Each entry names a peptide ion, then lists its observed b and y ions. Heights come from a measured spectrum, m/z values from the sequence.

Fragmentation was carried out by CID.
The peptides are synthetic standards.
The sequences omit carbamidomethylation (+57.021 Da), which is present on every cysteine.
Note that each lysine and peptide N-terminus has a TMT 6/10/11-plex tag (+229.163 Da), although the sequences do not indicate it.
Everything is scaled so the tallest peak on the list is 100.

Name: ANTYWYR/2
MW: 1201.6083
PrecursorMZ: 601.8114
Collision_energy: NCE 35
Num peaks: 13
175.12 11 y1
301.21 12 b1
338.18 5 y2
415.25 12 b2
451.71 1 y6++
516.30 21 b3
524.26 9 y3
679.36 83 b4
687.32 11 y4
788.37 14 y5
865.44 100 b5
902.42 27 y6
1028.50 45 b6

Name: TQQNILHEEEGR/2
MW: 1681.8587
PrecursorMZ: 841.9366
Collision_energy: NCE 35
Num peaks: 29
331.22 17 b1
361.18 35 y3
378.67 3 y6++
459.28 20 b2
490.23 45 y4
491.75 6 y8++
532.81 17 b7++
587.34 28 b3
597.33 17 b8++
612.80 3 y10++
619.27 42 y5
661.85 25 b9++
676.83 6 y11++
701.38 49 b4
726.37 37 b10++
754.88 28 b11++
756.33 77 y6
814.46 100 b5
869.41 60 y7
927.55 91 b6
982.50 20 y8
1064.60 38 b7
1096.54 37 y9
1193.65 46 b8
1224.60 20 y10
1322.69 38 b9
1352.66 28 y11
1451.73 43 b10
1508.75 20 b11

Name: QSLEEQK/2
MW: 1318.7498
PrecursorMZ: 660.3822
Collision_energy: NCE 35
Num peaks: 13
358.23 49 b1
376.28 54 y1
381.71 5 y4++
445.26 27 b2
504.33 56 y2
558.34 37 b3
633.38 83 y3
687.39 44 b4
762.42 37 y4
816.43 54 b5
875.50 37 y5
944.49 34 b6
962.54 100 y6

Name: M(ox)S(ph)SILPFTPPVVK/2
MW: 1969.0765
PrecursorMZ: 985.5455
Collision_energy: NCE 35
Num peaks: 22
376.28 11 y1
377.21 4 b1
475.34 6 y2
544.20 2 b2
574.41 2 y3
671.47 5 y4
713.95 2 y11++
744.32 12 b4
768.52 69 y5
857.40 59 b5
869.57 17 y6
954.46 51 b6
1016.63 3 y7
1101.53 7 b7
1113.69 100 y8
1202.57 3 b8
1226.77 27 y9
1339.86 4 y10
1426.89 10 y11
1495.75 3 b11
1593.89 1 y12
1594.82 4 b12

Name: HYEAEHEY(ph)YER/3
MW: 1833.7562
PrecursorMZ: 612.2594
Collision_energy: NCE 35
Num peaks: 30
175.12 7 y1
265.65 1 b2++
304.16 3 y2
330.17 12 b3++
355.63 6 y4++
365.69 21 b4++
367.23 24 b1
420.15 1 y5++
430.21 13 b5++
467.22 16 y3
488.68 95 y6++
498.74 63 b6++
530.29 17 b2
553.20 6 y7++
563.26 56 b7++
588.72 67 y8++
653.24 2 y9++
659.34 58 b3
684.78 42 b8++
710.25 56 y4
730.37 31 b4
734.77 14 y10++
766.31 26 b9++
830.83 99 b10++
839.30 88 y5
859.41 100 b5
976.36 20 y6
996.47 5 b6
1176.44 3 y8
1468.54 1 y10

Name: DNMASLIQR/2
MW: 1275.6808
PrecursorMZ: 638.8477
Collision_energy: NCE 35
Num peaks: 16
303.18 3 y2
344.21 4 y6++
345.20 65 b1
416.26 10 y3
459.24 18 b2
529.35 9 y4
590.28 24 b3
616.38 28 y5
661.32 17 b4
687.41 22 y6
748.35 33 b5
818.46 19 y7
861.43 68 b6
932.50 100 y8
974.52 53 b7
1102.58 35 b8

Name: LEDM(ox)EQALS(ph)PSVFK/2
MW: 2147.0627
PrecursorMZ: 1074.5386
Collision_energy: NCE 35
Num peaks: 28
343.25 3 b1
376.28 24 y1
472.30 9 b2
523.34 17 y2
543.79 1 y7++
587.32 27 b3
622.41 10 y3
643.34 3 y9++
707.86 6 y10++
709.44 13 y4
734.36 1 b4
781.38 4 y11++
806.50 100 y5
838.89 3 y12++
863.40 7 b5
903.42 11 y13++
973.50 17 y6
991.46 24 b6
1062.50 17 b7
1086.58 3 y7
1157.62 7 y8
1175.58 17 b8
1342.58 3 b9
1439.63 3 b10
1561.75 10 y11
1625.73 1 b12
1676.78 1 y12
1772.80 3 b13

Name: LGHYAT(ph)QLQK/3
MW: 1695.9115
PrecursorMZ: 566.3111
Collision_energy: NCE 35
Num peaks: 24
269.17 3 b3++
309.21 2 y3++
343.25 2 b1
350.70 18 b4++
373.24 3 y4++
376.28 58 y1
386.22 39 b5++
400.28 2 b2
463.75 31 y5++
476.73 4 b6++
499.27 3 y6++
504.33 100 y2
537.33 60 b3
540.76 43 b7++
580.80 6 y7++
597.30 63 b8++
617.42 43 y3
661.33 39 b9++
677.84 1 y9++
700.40 10 b4
745.48 18 y4
771.44 20 b5
926.49 3 y5
997.53 1 y6

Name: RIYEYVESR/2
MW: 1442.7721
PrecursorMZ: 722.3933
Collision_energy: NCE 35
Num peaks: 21
262.15 54 y2
386.27 12 b1
391.19 1 y3
396.23 3 b4++
473.22 1 y7++
477.77 4 b5++
490.26 3 y4
499.36 3 b2
527.30 6 b6++
591.82 19 b7++
635.34 21 b8++
653.33 40 y5
662.42 6 b3
782.37 3 y6
791.46 31 b4
945.43 8 y7
954.52 7 b5
1053.59 10 b6
1058.52 27 y8
1182.64 100 b7
1269.67 16 b8

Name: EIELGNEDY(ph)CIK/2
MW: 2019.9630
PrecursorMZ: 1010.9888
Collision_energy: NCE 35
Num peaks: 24
359.21 32 b1
376.28 44 y1
472.30 32 b2
489.36 9 y2
601.34 100 b3
649.39 14 y3
710.82 1 y9++
714.42 55 b4
771.45 30 b5
775.34 2 y10++
831.89 3 y11++
885.49 32 b6
892.42 92 y4
1014.53 7 b7
1129.56 96 b8
1136.49 2 y6
1250.53 20 y7
1307.55 68 y8
1372.59 7 b9
1420.64 47 y9
1532.62 23 b10
1549.68 7 y10
1645.70 30 b11
1662.76 20 y11